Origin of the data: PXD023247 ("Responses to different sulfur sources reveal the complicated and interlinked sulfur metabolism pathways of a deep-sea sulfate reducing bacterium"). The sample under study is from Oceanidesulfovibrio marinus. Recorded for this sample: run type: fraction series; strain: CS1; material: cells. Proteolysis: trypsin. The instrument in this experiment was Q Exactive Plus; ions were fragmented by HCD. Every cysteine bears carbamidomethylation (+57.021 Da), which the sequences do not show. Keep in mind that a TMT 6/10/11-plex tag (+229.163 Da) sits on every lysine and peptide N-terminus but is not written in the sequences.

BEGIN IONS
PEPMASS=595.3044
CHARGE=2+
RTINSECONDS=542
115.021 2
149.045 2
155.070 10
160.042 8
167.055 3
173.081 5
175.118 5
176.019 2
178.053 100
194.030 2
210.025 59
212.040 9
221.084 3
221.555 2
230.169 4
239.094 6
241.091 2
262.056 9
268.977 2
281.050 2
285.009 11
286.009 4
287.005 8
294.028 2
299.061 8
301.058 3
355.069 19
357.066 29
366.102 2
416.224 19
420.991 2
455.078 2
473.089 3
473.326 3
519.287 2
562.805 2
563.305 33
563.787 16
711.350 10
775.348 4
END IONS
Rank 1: HEAAMM[Oxidation]VR 0.35 or HEAAM[Oxidation]MVR 0.25
Observed mass: 1188.594 Da
Ions assigned under the best match: precursor-CH4SO²⁺ (563.31), y1 (175.12), cleaved tag (230.17)